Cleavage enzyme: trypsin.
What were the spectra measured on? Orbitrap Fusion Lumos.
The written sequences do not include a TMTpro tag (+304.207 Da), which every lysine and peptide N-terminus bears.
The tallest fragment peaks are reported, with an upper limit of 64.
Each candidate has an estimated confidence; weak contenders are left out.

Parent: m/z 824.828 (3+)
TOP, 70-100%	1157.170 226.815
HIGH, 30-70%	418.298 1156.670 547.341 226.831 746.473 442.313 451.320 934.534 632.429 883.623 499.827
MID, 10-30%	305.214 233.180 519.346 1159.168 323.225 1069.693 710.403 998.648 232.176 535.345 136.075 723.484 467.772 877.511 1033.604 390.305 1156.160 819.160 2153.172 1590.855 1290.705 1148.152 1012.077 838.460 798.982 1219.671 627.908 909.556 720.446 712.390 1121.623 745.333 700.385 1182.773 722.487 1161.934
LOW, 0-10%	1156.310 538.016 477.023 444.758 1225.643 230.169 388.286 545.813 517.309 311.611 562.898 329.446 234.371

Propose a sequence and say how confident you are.
- ITLNMGVGEAIADKK [99%]

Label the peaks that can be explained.
305.21 -> whole tag, 390.31 -> a1, 418.30 -> b1, 442.31 -> y2++, 451.32 -> y1, 499.83 -> y3++, 519.35 -> b2, 535.35 -> y4++, 632.43 -> b3, 720.45 -> y8++, 746.47 -> b4, 819.16 -> p-NH3+++, 877.51 -> b5, 883.62 -> y2, 934.53 -> b6, 998.65 -> y3, 1033.60 -> b7, 1069.69 -> y4, 1182.77 -> y5, 1219.67 -> b9, 1290.71 -> b10

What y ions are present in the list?
y1, y2, y3, y4, y5 and y8.

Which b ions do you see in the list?
b1, b2, b3, b4, b5, b6, b7, b9 and b10.

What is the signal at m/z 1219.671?
The peak at m/z 1219.671 comes from b9, that is, the first 9 residues (ITLNMGVGE), charge 1+.